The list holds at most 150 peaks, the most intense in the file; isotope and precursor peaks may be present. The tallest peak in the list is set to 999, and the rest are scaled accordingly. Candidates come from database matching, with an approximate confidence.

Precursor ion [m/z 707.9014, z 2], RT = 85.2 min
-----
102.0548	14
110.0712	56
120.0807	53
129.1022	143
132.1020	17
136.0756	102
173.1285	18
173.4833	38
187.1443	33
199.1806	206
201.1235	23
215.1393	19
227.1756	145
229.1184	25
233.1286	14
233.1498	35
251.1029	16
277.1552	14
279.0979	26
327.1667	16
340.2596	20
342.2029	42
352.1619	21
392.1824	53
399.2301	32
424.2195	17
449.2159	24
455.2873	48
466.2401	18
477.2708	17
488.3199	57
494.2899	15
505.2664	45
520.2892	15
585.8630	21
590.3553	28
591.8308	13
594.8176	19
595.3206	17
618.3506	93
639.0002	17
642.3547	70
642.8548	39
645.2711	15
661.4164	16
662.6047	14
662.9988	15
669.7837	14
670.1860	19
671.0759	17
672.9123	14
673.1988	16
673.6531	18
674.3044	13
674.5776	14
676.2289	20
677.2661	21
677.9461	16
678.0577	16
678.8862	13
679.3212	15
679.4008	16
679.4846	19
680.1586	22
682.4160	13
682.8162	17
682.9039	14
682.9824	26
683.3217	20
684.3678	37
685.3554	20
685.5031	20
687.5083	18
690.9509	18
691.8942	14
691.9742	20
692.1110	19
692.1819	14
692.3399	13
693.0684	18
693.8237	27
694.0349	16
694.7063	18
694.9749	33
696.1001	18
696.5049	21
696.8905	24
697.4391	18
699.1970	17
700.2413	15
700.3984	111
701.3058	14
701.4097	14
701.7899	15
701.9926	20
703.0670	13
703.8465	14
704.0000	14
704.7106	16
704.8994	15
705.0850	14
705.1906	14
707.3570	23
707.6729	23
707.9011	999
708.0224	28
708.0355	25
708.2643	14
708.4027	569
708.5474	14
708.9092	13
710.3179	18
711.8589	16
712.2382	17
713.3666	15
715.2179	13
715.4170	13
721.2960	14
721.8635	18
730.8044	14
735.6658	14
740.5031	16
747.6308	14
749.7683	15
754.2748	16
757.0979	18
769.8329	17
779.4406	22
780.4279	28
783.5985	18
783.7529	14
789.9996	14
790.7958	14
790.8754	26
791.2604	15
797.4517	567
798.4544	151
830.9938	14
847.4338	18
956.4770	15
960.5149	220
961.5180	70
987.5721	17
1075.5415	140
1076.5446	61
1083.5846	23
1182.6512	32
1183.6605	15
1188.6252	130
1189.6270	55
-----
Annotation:
132.1020	y1
136.0756	immonium Y
173.1285	VT-CO internal
199.1806	a2
201.1235	VT internal
215.1393	y2-H2O
227.1756	b2
229.1184	LD internal
233.1498	y2
251.1029	DY-CO internal
279.0979	DY internal
340.2596	b3
342.2029	LLD internal
392.1824	LDY internal
399.2301	y7²⁺
455.2873	b4
466.2401	PPDR internal
488.3199	y4
505.2664	LLDY internal
590.3553	a5
591.8308	b10²⁺
594.8176	y10²⁺
595.3206	y10²⁺ M+1
618.3506	b5
642.3547	b11²⁺
642.8548	b11²⁺ M+1
700.3984	y6
707.9011	parent²⁺
779.4406	y7-H2O
780.4279	y7-NH3
797.4517	y7
798.4544	y7 M+1
960.5149	y8
961.5180	y8 M+1
1075.5415	y9
1076.5446	y9 M+1
1083.5846	b9
1182.6512	b10
1183.6605	b10 M+1
1188.6252	y10
1189.6270	y10 M+1
Peptide candidates:
  LLLDYPPDRVTL: 99%
Formula: C66H107N15O19
Monoisotopic mass: 1413.7868 Da
Mass error: +1.0 ppm
Matched intensity: 59%
Bond coverage: 9 of 11
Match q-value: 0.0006
From protein: Multifunctional procollagen lysine hydroxylase and glycosyltransferase LH3 (PLOD3, O60568)
Residues: 319-330
Taxon: Homo sapiens
Residues the ladder does not order: P7-D8

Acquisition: Taxonomy: Homo sapiens. The sample: run type: fraction series; strain: SK-N-MC expressing HLA-A*02:01; material: cells; health: Ewing sarcoma; treatment: interferon gamma; dose: 100 IU/mL; time: 24 h; extract: HLA class I peptides (bb7.2 immunoprecipitation); fraction: 9. The analysis was done without digesting the sample with a protease. The peptide ions were fragmented by HCD; the mass spectrometer was Orbitrap Fusion.